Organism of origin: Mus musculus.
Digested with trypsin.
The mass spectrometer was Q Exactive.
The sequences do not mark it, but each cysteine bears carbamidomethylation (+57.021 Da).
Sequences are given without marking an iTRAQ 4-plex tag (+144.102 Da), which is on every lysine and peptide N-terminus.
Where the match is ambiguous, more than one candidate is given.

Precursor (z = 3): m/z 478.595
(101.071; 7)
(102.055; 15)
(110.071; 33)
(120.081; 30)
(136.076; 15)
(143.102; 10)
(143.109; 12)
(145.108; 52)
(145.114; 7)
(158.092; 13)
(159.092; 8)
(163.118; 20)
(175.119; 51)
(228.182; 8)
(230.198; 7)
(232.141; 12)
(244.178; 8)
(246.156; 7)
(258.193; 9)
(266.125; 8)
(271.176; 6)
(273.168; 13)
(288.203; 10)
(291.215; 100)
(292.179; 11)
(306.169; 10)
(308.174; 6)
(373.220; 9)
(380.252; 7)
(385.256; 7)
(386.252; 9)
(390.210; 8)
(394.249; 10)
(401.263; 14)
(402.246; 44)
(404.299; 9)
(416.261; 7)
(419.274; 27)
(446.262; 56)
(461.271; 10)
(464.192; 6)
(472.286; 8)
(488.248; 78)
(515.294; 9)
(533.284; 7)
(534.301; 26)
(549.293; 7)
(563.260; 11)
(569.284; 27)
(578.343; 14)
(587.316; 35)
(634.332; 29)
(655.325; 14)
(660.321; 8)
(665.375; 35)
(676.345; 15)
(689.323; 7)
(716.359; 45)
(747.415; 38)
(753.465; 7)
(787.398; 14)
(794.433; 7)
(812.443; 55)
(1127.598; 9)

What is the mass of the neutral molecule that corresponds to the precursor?
Computed: 1432.763 Da. Method: (m/z − 1.00728) × 3.

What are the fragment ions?
y1 +K (291.22), y2 +Q (419.27), y3 +D (534.30), b1 +V (244.18), b2 +E (373.22), b3 +D (488.25), b4 +V (587.32), b5 +E (716.36), b6 +A (787.40), y2-H2O (401.26), y2-NH3 (402.25), immonium Q (101.07), immonium E (102.06), tag ion (145.11)

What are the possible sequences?
#1 VEDVEALDQK - almost certain, 99%

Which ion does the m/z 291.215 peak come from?
m/z: 291.215 | Ion: y1 | Description: the last residue (K), charge 1+

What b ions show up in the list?
b1, b2, b3, b4, b5 and b6.

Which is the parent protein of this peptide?
Glycogen phosphorylase, brain form (Pygb, Q8CI94), residues 716 to 725.